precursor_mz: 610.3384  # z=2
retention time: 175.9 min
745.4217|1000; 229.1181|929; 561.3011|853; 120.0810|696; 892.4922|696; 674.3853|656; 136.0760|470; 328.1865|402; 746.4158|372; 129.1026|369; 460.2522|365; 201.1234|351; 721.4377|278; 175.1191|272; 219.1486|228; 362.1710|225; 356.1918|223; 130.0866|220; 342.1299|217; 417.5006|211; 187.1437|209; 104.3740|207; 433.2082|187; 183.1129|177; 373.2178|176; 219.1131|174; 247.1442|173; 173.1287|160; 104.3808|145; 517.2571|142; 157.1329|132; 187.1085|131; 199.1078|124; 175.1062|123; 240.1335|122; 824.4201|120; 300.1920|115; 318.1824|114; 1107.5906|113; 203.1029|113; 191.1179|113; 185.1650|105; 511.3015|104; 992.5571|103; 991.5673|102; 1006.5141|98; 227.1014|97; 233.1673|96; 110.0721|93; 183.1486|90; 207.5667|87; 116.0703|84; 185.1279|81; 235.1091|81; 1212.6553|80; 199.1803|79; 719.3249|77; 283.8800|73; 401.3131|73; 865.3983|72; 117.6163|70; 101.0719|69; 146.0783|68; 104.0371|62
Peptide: IDVFAITSPTR
Probability: 99%
Modified residues: none
Chemical formula: C55H90N14O17
Calculated mass: 1218.6608 Da
Precursor mass error: +1.2 ppm
Explained intensity: 60%
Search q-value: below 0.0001
Protein's organism: Bordetella bronchiseptica
Observed mass: 1218.662 Da
Order not fixed by the main ion series: I1-D2, P9-T10
Explained peaks:
745.4217|1000 [y7]; 229.1181|929 [b2]; 561.3011|853 [y5]; 120.0810|696 [immonium F]; 892.4922|696 [y8]; 674.3853|656 [y6]; 136.0760|470 [unassigned]; 328.1865|402 [b3]; 746.4158|372 [unassigned]; 129.1026|369 [unassigned]; 460.2522|365 [y4]; 201.1234|351 [a2]; 721.4377|278 [unassigned]; 175.1191|272 [y1]; 219.1486|228 [int VF-28]; 362.1710|225 [int DVF]; 356.1918|223 [y3-17]; 130.0866|220 [unassigned]; 342.1299|217 [unassigned]; 417.5006|211 [unassigned]; 187.1437|209 [unassigned]; 104.3740|207 [unassigned]; 433.2082|187 [int DVFA]; 183.1129|177 [unassigned]; 373.2178|176 [y3]; 219.1131|174 [int FA]; 247.1442|173 [int VF]; 173.1287|160 [unassigned]; 104.3808|145 [unassigned]; 517.2571|142 [unassigned]; 157.1329|132 [int AI-28]; 187.1085|131 [unassigned]; 199.1078|124 [int PT]; 175.1062|123 [unassigned]; 240.1335|122 [unassigned]; 824.4201|120 [unassigned]; 300.1920|115 [a3]; 318.1824|114 [int VFA]; 1107.5906|113 [unassigned]; 203.1029|113 [unassigned]; 191.1179|113 [int FA-28]; 185.1650|105 [unassigned]; 511.3015|104 [unassigned]; 992.5571|103 [unassigned]; 991.5673|102 [y9]; 1006.5141|98 [unassigned]; 227.1014|97 [unassigned]; 233.1673|96 [unassigned]; 110.0721|93 [unassigned]; 183.1486|90 [unassigned]; 207.5667|87 [unassigned]; 116.0703|84 [unassigned]; 185.1279|81 [int AI]; 235.1091|81 [unassigned]; 1212.6553|80 [unassigned]; 199.1803|79 [unassigned]; 719.3249|77 [unassigned]; 283.8800|73 [unassigned]; 401.3131|73 [unassigned]; 865.3983|72 [unassigned]; 117.6163|70 [unassigned]; 101.0719|69 [unassigned]; 146.0783|68 [unassigned]; 104.0371|62 [unassigned]

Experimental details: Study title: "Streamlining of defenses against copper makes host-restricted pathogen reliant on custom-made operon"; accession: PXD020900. organism=Bordetella bronchiseptica. Experimental condition: material: cells; medium: Stainer-Scholte medium. Protein digestion was performed with trypsin. The spectra were recorded on Q Exactive.